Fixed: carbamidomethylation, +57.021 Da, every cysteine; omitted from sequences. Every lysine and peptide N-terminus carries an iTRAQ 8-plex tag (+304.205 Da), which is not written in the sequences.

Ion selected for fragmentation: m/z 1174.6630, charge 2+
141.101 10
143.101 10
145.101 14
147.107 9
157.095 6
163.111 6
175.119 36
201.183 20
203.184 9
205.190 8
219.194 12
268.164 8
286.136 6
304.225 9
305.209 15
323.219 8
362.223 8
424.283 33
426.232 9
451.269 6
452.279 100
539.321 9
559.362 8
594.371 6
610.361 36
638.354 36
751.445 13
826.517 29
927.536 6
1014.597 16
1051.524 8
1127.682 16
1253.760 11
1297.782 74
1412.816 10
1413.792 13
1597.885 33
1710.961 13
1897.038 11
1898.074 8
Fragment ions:
175.12 → y1+
559.36 → y5+
826.52 → y8+
1014.60 → y10+
1127.68 → y11+
1297.78 → y13+
1412.82 → y14+
1597.89 → y16+
1710.96 → y17+
1897.04 → y18+
452.28 → b1+
638.35 → b2+
751.45 → b3+
424.28 → a1+
610.36 → a2+
268.16 → int PAV
426.23 → int PAVSA
539.32 → int PAVSAI
Candidate peptides:
1) FWIGQDGLLSTPAVSAIIR: confident
PTMs: only the fixed ones; Theoretical neutral mass: 2347.3207 Da; Precursor error: -3.9 ppm; Source protein: UDP-Glucose-Pyrophosphorylase/Phosphoglucomutase (UGP/PGM, B7GE51); Taxon: Phaeodactylum tricornutum

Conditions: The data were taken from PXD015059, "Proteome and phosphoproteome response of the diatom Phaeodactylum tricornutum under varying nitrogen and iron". Organism of origin: Phaeodactylum tricornutum. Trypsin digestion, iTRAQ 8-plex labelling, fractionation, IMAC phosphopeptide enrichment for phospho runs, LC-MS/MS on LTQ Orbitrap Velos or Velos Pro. Experimental condition: material: cells. Protein cleavage by trypsin. Instrument of acquisition: LTQ Orbitrap Velos.